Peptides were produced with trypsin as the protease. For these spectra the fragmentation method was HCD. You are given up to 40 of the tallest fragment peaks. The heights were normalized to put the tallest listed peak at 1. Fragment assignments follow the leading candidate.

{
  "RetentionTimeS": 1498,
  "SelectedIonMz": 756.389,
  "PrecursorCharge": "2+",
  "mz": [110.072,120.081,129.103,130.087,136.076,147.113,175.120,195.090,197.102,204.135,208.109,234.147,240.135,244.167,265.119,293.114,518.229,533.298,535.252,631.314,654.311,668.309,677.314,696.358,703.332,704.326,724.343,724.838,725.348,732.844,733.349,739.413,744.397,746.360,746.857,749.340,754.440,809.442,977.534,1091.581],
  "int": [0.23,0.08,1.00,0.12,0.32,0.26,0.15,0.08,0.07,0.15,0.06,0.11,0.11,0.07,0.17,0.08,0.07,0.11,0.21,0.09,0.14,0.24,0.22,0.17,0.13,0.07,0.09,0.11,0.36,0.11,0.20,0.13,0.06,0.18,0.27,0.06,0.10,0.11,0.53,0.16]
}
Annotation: y1 (147.113); y2 (234.147); y5 (533.298); y6 (696.358); y7 (809.442); y9 (977.534); y10 (1091.581); b2 (293.114); b4 (535.252); y1-H2O (129.103); y1-NH3 (130.087); b4-NH3 (518.229); b11-NH3^2+ (631.314); a2 (265.119); Imm-Y (136.076)
Rank 1: YEKNPALYGELSK - 0.99
Chemical formula: C69H106N16O22
Calculated monoisotopic mass: 1510.7668 Da
Matched intensity: 50%
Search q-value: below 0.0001
Observed mass: 1510.763 Da
Order not shown by the fragments: Y1-E2, P5-A6, G9-L11